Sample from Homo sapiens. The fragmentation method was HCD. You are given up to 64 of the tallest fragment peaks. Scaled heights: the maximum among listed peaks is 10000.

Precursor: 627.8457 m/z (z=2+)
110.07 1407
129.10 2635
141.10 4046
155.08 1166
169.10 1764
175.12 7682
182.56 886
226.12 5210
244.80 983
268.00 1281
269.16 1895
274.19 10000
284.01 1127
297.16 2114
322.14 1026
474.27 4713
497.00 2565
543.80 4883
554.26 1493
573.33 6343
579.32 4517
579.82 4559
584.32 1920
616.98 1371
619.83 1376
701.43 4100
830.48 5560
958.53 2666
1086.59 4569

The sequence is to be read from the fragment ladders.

A precursor at m/z 627.8457 with charge 2+ means a neutral mass of 1253.677 Da.

y series, read from the C-terminus, beginning at water plus a proton (19.018):
y1 175.12: +156.10 = R
y2 274.19: +99.07 = V
y4 474.27: +200.08 = perhaps A + E (order unknown)
y5 573.33: +99.06 = V
y6 701.43: +128.10 = K
y7 830.48: +129.05 = E
y8 958.53: +128.05 = Q
y ion 1086.59: +128.06 = perhaps Q, or A + G (order unknown)
Step from the final y ion to the whole peptide (MH+): 168.09 = perhaps A + P (order unknown)

b ions in order from the N-terminus, measured from a proton (1.007):
b2 169.10: +168.09 = perhaps A + P (order unknown)
b3 226.12: +57.02 = G
b4 297.16: +71.04 = A
b6 554.26: +257.10 = perhaps A + W, or C(+57.02) + P, or E + Q (order unknown)

Partial sequence: [gap 168.09]GAQEKV[gap 200.08]VR.

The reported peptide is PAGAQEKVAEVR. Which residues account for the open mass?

PA weighs 168.090, for the gap of 168.09.
AE weighs 200.080, for the gap of 200.08.
Peptide mass: 1253.673 Da (calculated).

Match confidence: very strong
Labelled peaks: y1 175.12 | y2 274.19 | y4 474.27 | y5 573.33 | y6 701.43 | y7 830.48 | y8 958.53 | y10 1086.59 | y10 2+ 543.80 | y11 2+ 579.32 | b2 169.10 | b3 226.12 | b4 297.16 | b6 554.26 | a2 141.10 | a4 269.16 | y11 2+ isotope 579.82